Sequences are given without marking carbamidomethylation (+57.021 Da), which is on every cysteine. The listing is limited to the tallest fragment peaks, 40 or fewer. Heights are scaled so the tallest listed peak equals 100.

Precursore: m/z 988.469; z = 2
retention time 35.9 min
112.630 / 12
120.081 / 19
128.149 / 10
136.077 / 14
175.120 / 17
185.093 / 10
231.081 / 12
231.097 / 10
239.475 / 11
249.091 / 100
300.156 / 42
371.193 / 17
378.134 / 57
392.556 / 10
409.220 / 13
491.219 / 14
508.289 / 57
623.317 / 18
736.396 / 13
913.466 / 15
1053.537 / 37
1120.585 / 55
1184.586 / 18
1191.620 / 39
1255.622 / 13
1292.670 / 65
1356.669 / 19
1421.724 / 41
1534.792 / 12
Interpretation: M[Oxidation]TELETAMGM[Oxidation]IIDVFSR
Assignment confidence: 0.90
Other contenders: n/a
Modifications: oxidation on M1 and oxidation on M10; Calculated mass: 1974.9101 Da; Species: Homo sapiens
Matched peaks: 249.091 b2, 1292.670 y12-CH4SO, 508.289 y4, 378.134 b3, 1120.585 y10-CH4SO, 1191.620 y11-CH4SO, 1053.537 y9, 120.081 F immonium, 1356.669 y12, 1184.586 y10, 623.317 y5, 175.120 y1, 491.219 b4, 409.220 y3, 736.396 y6, 1255.622 y11, 1534.792 y14-CH4SO, 231.081 b2-H2O, 231.097 internal-TE, 185.093 b2-CH4SO

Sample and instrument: Organism: Homo sapiens. Sample details: material: sputum. The protease here was trypsin. The instrument in this experiment was Q Exactive HF.